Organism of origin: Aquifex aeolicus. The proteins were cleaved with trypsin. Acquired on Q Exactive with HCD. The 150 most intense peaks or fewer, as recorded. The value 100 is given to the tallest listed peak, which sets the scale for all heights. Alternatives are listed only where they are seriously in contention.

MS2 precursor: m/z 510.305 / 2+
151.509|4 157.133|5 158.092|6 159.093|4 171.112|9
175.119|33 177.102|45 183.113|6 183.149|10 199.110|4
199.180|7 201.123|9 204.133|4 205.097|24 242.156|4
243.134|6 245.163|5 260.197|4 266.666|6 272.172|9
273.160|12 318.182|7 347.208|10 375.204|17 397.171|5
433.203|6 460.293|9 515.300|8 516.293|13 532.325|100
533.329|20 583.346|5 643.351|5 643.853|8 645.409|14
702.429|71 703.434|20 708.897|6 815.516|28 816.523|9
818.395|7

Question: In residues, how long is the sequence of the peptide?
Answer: The peptide has 9 residues.

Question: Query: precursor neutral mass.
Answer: 1018.595 Da. Working: subtract the proton mass 1.00728 from the m/z, then multiply by 2.

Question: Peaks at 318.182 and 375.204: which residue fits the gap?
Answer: The gap amounts to 57.022; the matching residue is glycine (G) at residue mass 57.021.

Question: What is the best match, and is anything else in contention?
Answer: {"GFLGIPIFR": "near certain"}

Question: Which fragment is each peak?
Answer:
| m/z | ion |
|---|---|
| 158.092 | y1-NH3 |
| 171.112 | int. LG |
| 175.119 | y1 |
| 177.102 | a2 |
| 205.097 | b2 |
| 266.666 | y4²⁺ |
| 318.182 | b3 |
| 347.208 | a4 |
| 375.204 | b4 |
| 515.300 | y4-NH3 |
| 532.325 | y4 |
| 533.329 | y4 isotope |
| 645.409 | y5 |
| 702.429 | y6 |
| 703.434 | y6 isotope |
| 815.516 | y7 |
| 816.523 | y7 isotope |